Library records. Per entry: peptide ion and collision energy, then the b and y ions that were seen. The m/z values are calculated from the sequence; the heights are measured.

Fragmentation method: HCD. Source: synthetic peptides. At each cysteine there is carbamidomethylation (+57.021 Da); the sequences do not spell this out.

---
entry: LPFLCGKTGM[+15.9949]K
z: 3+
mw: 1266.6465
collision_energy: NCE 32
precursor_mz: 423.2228
msms:
  147.11: 30  # y1
  211.14: 18  # b2
  226.61: 4  # y4(2+)
  290.66: 2  # y5(2+)
  294.15: 8  # y2
  319.17: 3  # y6(2+)
  351.17: 22  # y3
  358.21: 31  # b3
  399.19: 76  # y7(2+)
  452.22: 47  # y4
  455.73: 92  # y8(2+)
  459.25: 8  # b8(2+)
  471.30: 1  # b4
  529.26: 100  # y9(2+)
  561.28: 1  # b10(2+)
  577.79: 48  # y10(2+)
  580.31: 9  # y5
  637.33: 57  # y6
  797.36: 94  # y7
  910.45: 39  # y8
  1057.52: 12  # y9

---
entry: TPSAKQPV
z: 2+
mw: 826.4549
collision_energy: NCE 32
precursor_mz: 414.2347
msms:
  118.09: 9  # y1
  199.11: 25  # b2
  215.14: 100  # y2
  286.14: 5  # b3
  307.17: 1  # b6(2+)
  343.20: 7  # y3
  355.70: 8  # b7(2+)
  357.18: 6  # b4
  363.71: 82  # y7(2+)
  471.29: 8  # y4
  485.27: 9  # b5
  542.33: 10  # y5
  613.33: 20  # b6
  629.36: 30  # y6
  710.38: 1  # b7
  726.41: 6  # y7

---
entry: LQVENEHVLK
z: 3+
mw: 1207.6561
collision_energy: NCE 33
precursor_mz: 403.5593
msms:
  147.11: 100  # y1
  242.15: 46  # b2
  260.20: 58  # y2
  359.27: 28  # y3
  370.21: 10  # y6(2+)
  434.73: 16  # y7(2+)
  484.26: 19  # y8(2+)
  496.32: 42  # y4
  625.37: 19  # y5
  739.41: 51  # y6
  868.45: 58  # y7

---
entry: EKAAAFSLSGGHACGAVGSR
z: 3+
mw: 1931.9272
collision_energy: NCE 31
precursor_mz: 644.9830
msms:
  175.12: 13  # y1
  258.14: 19  # b2
  262.15: 4  # y2
  319.17: 12  # y3
  329.18: 33  # b3
  400.22: 8  # b4
  418.24: 9  # y4
  453.24: 12  # b9(2+)
  457.72: 9  # y9(2+)
  489.28: 6  # y5
  514.74: 12  # y11(2+)
  546.30: 14  # y6
  558.25: 36  # y12(2+)
  614.31: 5  # b13(2+)
  614.80: 26  # y13(2+)
  658.31: 77  # y14(2+)
  706.33: 33  # y7
  722.84: 6  # b15(2+)
  731.85: 92  # y15(2+)
  758.35: 8  # b16(2+)
  767.36: 88  # y16(2+)
  777.37: 41  # y8
  802.88: 51  # y17(2+)
  838.40: 100  # y18(2+)
  914.43: 11  # y9
  971.45: 10  # y10
  1028.47: 26  # y11
  1115.50: 32  # y12
  1228.59: 6  # y13
  1315.62: 11  # y14

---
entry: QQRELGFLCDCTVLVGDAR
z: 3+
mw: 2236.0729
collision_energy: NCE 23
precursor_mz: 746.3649
msms:
  175.12: 7  # y1
  246.16: 35  # y2
  257.12: 4  # b2
  361.18: 4  # y3
  418.20: 78  # y4
  430.22: 12  # b7(2+)
  486.77: 11  # b8(2+)
  495.76: 4  # y9(2+)
  517.27: 59  # y5
  542.27: 4  # b4
  566.78: 13  # b9(2+)
  624.30: 13  # b10(2+)
  630.36: 100  # y6
  633.28: 18  # y11(2+)
  655.35: 12  # b5
  689.83: 17  # y12(2+)
  704.31: 15  # b11(2+)
  712.37: 5  # b6
  729.43: 43  # y7
  754.83: 27  # b12(2+)
  804.37: 30  # b13(2+)
  830.47: 35  # y8
  859.44: 29  # b7
  860.91: 26  # b14(2+)
  910.45: 21  # b15(2+)
  972.53: 29  # b8
  990.50: 17  # y9
  990.99: 7  # y17(2+)
  996.47: 10  # b17(2+)
  1105.53: 32  # y10
  1132.56: 8  # b9
  1247.58: 5  # b10
  1265.56: 25  # y11

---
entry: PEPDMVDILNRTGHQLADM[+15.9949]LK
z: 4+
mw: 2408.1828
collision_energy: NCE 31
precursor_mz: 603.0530
msms:
  147.11: 13  # y1
  227.10: 56  # b2
  260.20: 4  # y2
  407.23: 6  # y3
  525.92: 4  # b14(3+)
  542.63: 9  # y14(3+)
  568.61: 6  # b15(3+)
  570.22: 7  # b5
  580.97: 4  # y15(3+)
  593.30: 13  # y5
  614.00: 4  # y16(3+)
  643.34: 4  # y11(2+)
  657.68: 8  # y17(3+)
  696.02: 5  # y18(3+)
  700.36: 16  # y12(2+)
  706.38: 13  # y6
  728.37: 100  # y19(3+)
  756.90: 14  # y13(2+)
  788.38: 8  # b14(2+)
  813.44: 12  # y14(2+)
  870.96: 23  # y15(2+)
  920.49: 22  # y16(2+)
  986.01: 7  # y17(2+)
  1043.52: 7  # y18(2+)